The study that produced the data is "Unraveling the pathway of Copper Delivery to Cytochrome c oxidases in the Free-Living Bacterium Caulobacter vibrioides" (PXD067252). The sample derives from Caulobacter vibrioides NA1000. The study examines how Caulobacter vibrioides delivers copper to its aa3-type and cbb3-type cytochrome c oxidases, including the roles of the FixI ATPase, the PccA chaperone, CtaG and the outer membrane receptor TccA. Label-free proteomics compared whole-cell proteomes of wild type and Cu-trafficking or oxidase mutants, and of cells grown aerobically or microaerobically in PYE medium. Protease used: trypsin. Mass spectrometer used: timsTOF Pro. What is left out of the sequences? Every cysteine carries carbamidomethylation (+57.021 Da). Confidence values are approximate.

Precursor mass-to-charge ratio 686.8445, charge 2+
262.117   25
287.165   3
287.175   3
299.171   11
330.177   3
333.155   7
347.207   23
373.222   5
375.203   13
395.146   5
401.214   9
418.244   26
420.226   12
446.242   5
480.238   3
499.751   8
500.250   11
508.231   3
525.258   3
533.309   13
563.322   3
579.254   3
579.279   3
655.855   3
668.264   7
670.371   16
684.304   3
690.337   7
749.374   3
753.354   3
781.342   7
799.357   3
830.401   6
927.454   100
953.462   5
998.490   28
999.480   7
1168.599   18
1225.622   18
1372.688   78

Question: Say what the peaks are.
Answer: 262.12: b_3; 299.17: internal GGLA; 347.21: a_4; 375.20: b_4; 418.24: a_5; 420.23: y_3; 446.24: b_5; 499.75: y_8^2; 508.23: internal PCHL; 533.31: y_4; 668.26: internal PCHLC; 670.37: y_5; 830.40: y_6; 927.45: y_7; 953.46: b_9; 998.49: y_8; 1168.60: y_10; 1225.62: y_11; 1372.69: p

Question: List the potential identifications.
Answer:
1. FGGLAPCHLCLK [99%]

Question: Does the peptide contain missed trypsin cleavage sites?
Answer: Missed sites: 0.

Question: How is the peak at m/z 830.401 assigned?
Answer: The ion observed at m/z 830.401 is y_6. It represents the last 6 residues (CHLCLK), charge 1+.

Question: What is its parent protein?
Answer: Disulfide bond formation protein B (CCNA_02279, A0A0H3CBN9), residues 70 to 81.

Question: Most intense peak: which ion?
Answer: You are looking at y_7 at m/z 927.454, which corresponds to the last 7 residues (PCHLCLK), charge 1+.